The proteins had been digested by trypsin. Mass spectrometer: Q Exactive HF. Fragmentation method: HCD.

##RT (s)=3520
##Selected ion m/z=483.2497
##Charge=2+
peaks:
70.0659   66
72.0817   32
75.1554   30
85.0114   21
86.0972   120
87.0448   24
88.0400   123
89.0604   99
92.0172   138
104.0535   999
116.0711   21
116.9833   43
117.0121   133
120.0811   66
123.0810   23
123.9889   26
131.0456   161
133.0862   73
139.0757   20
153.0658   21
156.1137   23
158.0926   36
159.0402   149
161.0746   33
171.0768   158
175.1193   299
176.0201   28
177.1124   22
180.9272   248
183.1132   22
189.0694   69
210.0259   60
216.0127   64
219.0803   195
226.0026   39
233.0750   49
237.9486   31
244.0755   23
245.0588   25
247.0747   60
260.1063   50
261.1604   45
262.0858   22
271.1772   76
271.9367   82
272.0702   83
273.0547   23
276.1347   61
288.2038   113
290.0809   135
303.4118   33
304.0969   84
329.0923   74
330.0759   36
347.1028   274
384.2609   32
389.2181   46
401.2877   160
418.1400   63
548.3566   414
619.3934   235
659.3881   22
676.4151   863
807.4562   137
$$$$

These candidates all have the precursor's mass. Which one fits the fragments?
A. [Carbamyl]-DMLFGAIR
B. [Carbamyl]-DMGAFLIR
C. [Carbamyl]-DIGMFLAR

Answer: B, [Carbamyl]-DMGAFLIR. b and y ion matches: 6 for A, 11 for B and 3 for C.

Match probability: 85%
Fragment assignments: imm(L/I) at 86.0972; imm(D) at 88.0400; imm(M) at 104.0535; imm(F) at 120.0811; a1 at 131.0456; y1-NH3 at 158.0926; b1 at 159.0402; int(MG-CO) at 161.0746; y1 at 175.1193; int(MG) at 189.0694; int(MGA) at 260.1063; int(FL) at 261.1604; a2 at 262.0858; y2-NH3 at 271.1772; b2-H2O at 272.0702; int(GAF) at 276.1347; y2 at 288.2038; b2 at 290.0809; b3-H2O at 329.0923; b3 at 347.1028; y3-NH3 at 384.2609; int(GAFL) at 389.2181; y3 at 401.2877; b4 at 418.1400; y4 at 548.3566; y5 at 619.3934; y6-NH3 at 659.3881; y6 at 676.4151; y7 at 807.4562